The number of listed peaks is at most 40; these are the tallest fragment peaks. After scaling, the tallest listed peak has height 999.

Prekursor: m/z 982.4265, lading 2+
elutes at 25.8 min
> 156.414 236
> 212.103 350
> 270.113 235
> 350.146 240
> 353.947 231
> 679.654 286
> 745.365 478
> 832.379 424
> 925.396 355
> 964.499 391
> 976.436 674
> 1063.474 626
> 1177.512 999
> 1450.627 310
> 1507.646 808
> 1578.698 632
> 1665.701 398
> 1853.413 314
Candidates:
  NPSSAGSWNSGSSGPGSTGNR - 99%
Chemical formula: C77H118N28O33; Monoisotopic mass: 1962.8416 Da; Neutral mass: 1962.838 Da; Order taken from the database: S7-W8, G11-S12, G14-R21
Explained peaks:
745.365,y8
832.379,y9
976.436,y11
1063.474,y12
1177.512,y13
1450.627,y15
1507.646,y16
1578.698,y17
1665.701,y18
925.396,y20²⁺
212.103,b2

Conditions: The sample originates from Homo sapiens. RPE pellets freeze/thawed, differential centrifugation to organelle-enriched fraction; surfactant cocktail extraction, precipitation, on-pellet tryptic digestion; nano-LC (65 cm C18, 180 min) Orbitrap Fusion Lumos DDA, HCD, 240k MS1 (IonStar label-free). The sample: material: retinal pigment epithelium, organelle-enriched fraction; clinical group: no AMD (Minnesota Grading System stage 1). Proteins were cut into peptides with trypsin. Mass spectrometer: Orbitrap Fusion Lumos.